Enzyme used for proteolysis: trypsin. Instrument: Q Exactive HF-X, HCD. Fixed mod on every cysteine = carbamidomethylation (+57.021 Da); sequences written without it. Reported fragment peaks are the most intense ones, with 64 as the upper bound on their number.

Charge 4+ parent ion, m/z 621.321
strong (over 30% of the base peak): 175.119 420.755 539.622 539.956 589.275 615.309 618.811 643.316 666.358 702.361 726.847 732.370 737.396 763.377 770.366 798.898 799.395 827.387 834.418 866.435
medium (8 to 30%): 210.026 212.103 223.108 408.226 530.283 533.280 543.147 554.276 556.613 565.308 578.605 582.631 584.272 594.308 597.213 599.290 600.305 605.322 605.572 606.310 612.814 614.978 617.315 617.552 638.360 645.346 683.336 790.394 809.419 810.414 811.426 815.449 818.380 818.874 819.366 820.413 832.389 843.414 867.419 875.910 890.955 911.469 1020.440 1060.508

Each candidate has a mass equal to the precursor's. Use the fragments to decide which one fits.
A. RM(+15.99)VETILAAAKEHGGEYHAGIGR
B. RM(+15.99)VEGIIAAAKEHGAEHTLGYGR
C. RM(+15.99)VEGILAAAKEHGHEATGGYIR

C. Matched b and y ions per candidate: 2 for A, 16 for B and 21 for C.

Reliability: 0.99
Fragment assignments:
- y1, 175.119
- b7 2+, 408.226
- b15 3+, 539.622
- b15 3+ 13C, 539.956
- y16 3+, 556.613
- y5, 565.308
- b16 3+, 582.631
- b5, 589.275
- y17 3+, 594.308
- y11 2+, 599.290
- precursor-CH4SO 4+, 605.322
- precursor-CH4SO 4+ 13C, 605.572
- b17 3+, 606.310
- b6-CH4SO, 638.360
- y6, 666.358
- b6, 702.361
- b21 3+, 732.370
- y7, 737.396
- y14 2+, 763.377
- y15-NH3 2+, 790.394
- y15 2+, 798.898
- y15 2+ 13C, 799.395
- b7, 815.449
- y16 2+, 834.418
- y8, 866.435
- y17 2+, 890.955
- y10, 1060.508